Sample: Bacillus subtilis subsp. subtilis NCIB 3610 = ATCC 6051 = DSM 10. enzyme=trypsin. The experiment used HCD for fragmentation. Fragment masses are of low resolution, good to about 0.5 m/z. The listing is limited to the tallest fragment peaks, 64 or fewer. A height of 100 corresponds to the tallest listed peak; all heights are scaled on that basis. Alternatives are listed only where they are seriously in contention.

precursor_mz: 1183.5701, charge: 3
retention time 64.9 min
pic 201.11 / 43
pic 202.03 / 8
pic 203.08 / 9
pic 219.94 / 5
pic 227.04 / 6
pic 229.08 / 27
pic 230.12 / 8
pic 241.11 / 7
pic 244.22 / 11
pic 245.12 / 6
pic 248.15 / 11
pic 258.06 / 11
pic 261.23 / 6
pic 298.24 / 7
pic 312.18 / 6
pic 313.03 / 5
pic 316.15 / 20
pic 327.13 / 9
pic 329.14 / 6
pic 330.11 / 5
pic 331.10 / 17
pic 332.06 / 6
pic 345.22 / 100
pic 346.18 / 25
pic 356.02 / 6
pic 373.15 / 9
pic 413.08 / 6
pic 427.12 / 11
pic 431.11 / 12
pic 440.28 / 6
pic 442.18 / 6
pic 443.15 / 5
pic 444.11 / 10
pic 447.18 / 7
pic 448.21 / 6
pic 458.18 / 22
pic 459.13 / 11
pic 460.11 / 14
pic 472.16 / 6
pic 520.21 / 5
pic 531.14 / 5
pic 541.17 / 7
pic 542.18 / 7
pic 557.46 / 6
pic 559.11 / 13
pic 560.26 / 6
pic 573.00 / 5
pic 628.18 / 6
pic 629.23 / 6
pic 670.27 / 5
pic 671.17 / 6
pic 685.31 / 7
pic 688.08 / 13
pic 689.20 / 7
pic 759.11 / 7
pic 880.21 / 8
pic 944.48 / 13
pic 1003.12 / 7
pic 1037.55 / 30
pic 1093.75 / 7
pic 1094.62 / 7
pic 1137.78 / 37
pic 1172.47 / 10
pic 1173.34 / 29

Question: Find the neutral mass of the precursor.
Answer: The value is 3547.688 Da, the product of (m/z − 1.00728) and 3.

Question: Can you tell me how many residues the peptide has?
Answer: The peptide has 31 residues.

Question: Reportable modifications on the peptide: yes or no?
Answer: No modifications to list.

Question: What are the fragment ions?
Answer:
a2	201.11
b2	229.08
y2	248.15
b3	316.15
y3-H2O	327.13
y3	345.22
b4-H2O	413.08
b4	431.11
y4-H2O	440.28
y4	458.18
b5-H2O	541.17
b5	559.11
b5 13C	560.26
b6-H2O	670.27
b6-NH3	671.17
y6	685.31
y16++	944.48
y18++	1093.75
b21++	1173.34

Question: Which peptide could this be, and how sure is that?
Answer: DLSDQEADEMAASIWESVNRPNLYENILPTK
How sure: 0.99

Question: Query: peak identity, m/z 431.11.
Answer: That peak, m/z 431.11, is b4: the first 4 residues (DLSD), charge 1+.

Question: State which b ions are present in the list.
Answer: b2, b3, b4, b5 and b21.

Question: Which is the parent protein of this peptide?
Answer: Pantothenate kinase (coaA, P54556), residues 266 to 296.